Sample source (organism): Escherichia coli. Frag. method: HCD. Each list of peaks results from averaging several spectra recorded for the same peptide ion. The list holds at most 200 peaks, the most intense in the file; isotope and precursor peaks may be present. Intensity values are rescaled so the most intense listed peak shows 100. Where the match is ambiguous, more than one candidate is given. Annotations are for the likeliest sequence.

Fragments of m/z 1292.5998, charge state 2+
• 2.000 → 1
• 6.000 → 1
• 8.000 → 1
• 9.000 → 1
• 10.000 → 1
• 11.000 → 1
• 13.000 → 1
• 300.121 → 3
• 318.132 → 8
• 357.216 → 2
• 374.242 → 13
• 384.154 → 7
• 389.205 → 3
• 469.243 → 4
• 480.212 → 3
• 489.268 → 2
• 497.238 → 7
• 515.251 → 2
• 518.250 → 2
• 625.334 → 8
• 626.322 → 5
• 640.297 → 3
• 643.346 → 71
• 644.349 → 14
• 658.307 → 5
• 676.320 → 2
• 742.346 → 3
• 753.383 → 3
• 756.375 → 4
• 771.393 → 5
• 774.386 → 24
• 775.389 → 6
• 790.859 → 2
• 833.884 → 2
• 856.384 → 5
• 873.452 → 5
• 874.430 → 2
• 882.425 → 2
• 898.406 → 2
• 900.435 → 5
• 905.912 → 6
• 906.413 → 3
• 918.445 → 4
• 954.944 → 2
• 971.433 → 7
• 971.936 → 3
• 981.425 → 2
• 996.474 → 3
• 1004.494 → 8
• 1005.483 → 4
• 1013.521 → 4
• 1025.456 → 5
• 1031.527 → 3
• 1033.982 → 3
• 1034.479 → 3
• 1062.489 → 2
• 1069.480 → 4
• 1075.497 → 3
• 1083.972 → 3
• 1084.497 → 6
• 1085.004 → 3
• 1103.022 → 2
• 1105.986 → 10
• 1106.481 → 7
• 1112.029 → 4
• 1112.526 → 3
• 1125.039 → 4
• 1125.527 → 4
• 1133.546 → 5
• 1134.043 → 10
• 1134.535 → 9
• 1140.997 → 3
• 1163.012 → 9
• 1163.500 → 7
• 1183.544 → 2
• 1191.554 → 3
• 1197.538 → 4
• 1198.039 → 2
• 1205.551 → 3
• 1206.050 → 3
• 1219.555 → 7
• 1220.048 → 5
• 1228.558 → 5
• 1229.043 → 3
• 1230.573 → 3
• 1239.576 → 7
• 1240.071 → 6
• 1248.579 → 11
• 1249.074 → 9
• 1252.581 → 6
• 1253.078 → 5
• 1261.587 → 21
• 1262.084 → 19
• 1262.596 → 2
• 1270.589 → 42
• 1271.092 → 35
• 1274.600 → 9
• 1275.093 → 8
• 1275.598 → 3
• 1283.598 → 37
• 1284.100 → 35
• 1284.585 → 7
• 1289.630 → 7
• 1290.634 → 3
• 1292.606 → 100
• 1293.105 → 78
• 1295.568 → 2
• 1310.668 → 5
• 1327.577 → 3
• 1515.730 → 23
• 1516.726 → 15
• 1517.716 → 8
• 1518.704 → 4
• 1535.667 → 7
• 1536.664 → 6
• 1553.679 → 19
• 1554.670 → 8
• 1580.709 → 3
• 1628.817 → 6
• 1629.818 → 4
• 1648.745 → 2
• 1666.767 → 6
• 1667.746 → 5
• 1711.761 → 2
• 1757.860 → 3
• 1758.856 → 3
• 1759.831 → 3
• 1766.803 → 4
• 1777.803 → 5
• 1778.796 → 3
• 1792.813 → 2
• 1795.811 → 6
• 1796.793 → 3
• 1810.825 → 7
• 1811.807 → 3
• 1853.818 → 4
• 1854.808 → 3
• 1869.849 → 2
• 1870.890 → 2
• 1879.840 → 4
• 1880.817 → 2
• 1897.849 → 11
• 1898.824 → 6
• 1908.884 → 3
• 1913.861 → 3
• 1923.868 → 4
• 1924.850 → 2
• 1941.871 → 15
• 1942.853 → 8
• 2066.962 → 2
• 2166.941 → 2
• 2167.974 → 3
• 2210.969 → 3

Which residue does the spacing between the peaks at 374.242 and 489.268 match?
The difference is 115.026, which corresponds to aspartate (D), residue mass 115.027.

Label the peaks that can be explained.
m/z 374.242: y3+
m/z 489.268: y4+
m/z 643.346: y6+
m/z 774.386: y7+
m/z 873.452: y8+
m/z 1004.494: y9+
m/z 1133.546: y10+
m/z 1289.630: y12+
m/z 1553.679: y14+
m/z 1666.767: y15+
m/z 833.884: y15++
m/z 1795.811: y16+
m/z 898.406: y16++
m/z 1908.884: y17+
m/z 954.944: y17++
m/z 1005.483: y18++
m/z 2066.962: y19+
m/z 1033.982: y19++
m/z 1084.497: y20++
m/z 1134.043: y21++
m/z 1191.554: y22++
m/z 318.132: b3+
m/z 518.250: b5+
m/z 676.320: b7+
m/z 918.445: b9+
m/z 1031.527: b10+
m/z 1295.568: b12+
m/z 1580.709: b15+
m/z 1711.761: b16+
m/z 1810.825: b17+
m/z 1941.871: b18+
m/z 2210.969: b21+
m/z 357.216: y3-NH3+
m/z 625.334: y6-H2O+
m/z 626.322: y6-NH3+
m/z 756.375: y7-H2O+
m/z 1535.667: y14-H2O+
m/z 1648.745: y15-H2O+
m/z 1777.803: y16-H2O+
m/z 996.474: y18-H2O++
m/z 1025.456: y19-NH3++
m/z 1075.497: y20-H2O++
m/z 1125.039: y21-H2O++
m/z 1125.527: y21-NH3++
m/z 300.121: b3-H2O+
m/z 658.307: b7-H2O+
m/z 771.393: b8-H2O+
m/z 900.435: b9-H2O+
m/z 1013.521: b10-H2O+
m/z 1792.813: b17-H2O+
m/z 1923.868: b18-H2O+
m/z 1913.861: a18+
m/z 1283.598: p-H2O++
m/z 1292.606: p++
m/z 384.154: internal-PGDN
m/z 497.238: internal-PGDNI
m/z 644.349: y6+ isotope
m/z 775.389: y7+ isotope
m/z 1034.479: y19++ isotope
m/z 1085.004: y20++ isotope
m/z 1134.535: y21++ isotope
m/z 1284.100: p-H2O++ isotope
m/z 1284.585: p-H2O++ 2nd isotope
m/z 1290.634: y12+ isotope
m/z 1293.105: p++ isotope
m/z 1536.664: y14-H2O+ isotope
m/z 1554.670: y14+ isotope
m/z 1667.746: y15+ isotope
m/z 1778.796: y16-H2O+ isotope
m/z 1796.793: y16+ isotope
m/z 1811.807: b17+ isotope
m/z 1924.850: b18-H2O+ isotope
m/z 1942.853: b18+ isotope

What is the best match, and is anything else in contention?
TTDVTGTIELPEGVEMVMPGDNIK + a potassium ion in place of a proton (+37.956 Da) (site open) [0.99]

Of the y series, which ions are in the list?
y3, y4, y6, y7, y8, y9, y10, y12, y14, y15, y16, y17, y18, y19, y20, y21 and y22.

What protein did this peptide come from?
Elongation factor Tu 2 (tufB, P0CE48), residues 335 to 358 (not unique: other genes encoding it, 1).

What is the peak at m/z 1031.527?
The signal at m/z 1031.527 corresponds to b10+, namely the first 10 residues (TTDVTGTIEL), charge 1+.